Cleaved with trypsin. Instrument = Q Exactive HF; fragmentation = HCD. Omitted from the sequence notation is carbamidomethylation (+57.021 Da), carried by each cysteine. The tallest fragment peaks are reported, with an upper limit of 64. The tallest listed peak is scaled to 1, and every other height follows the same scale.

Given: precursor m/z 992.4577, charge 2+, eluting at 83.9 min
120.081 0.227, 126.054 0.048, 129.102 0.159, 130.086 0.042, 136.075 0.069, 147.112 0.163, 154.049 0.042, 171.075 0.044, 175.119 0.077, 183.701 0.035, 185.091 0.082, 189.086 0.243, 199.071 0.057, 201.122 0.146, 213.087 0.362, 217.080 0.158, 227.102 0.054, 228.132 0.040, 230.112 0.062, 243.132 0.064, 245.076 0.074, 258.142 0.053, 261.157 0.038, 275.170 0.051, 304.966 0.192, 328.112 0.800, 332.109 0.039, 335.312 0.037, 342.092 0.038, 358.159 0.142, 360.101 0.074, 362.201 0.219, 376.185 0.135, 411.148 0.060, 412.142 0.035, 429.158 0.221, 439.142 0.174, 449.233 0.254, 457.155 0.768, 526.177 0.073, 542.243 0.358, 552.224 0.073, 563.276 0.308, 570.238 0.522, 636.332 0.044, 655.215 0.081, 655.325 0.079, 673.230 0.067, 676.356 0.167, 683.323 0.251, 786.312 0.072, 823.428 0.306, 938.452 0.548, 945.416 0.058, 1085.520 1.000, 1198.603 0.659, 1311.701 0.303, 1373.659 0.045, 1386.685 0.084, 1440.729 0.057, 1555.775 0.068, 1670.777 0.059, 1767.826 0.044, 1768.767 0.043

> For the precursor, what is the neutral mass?
1982.901 Da, found by subtracting 1.00728 from the m/z and multiplying the difference by 2.

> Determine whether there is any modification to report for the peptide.
No, none.

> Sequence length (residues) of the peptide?
17 residues in total.

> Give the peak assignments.
120.081	imm(F)
129.102	y1-H2O
130.086	y1-NH3
147.112	y1
185.091	internal PD-CO
189.086	a2
199.071	b2-H2O
213.087	internal PD
217.080	b2
227.102	internal EP
228.132	internal LN
243.132	internal EL
245.076	internal DE
258.142	y2-NH3
261.157	internal LF
275.170	y2
328.112	internal PDD
342.092	internal DDE-H2O
358.159	internal DEL
360.101	internal DDE
362.201	y3
376.185	internal LFD
411.148	b4-H2O
429.158	b4
449.233	y4
457.155	internal EPDD
526.177	b5-H2O
563.276	y5
570.238	internal PDDEL
655.215	b6-H2O
673.230	b6
676.356	y6
683.323	internal PDDELL
786.312	b7
823.428	y7
938.452	y8
1085.520	y9
1198.603	y10
1440.729	y12
1670.777	y14
1767.826	y15

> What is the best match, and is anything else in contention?
SEPDDELLFDFLNSSQK, near certain

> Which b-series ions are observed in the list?
b2, b4, b6 and b7.

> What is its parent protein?
Golgin subfamily A member 5 (Golga5, Q9QYE6), residues 116 to 132.

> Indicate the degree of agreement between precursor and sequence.
theoretical_mz=992.4627; error=-5.1 ppm.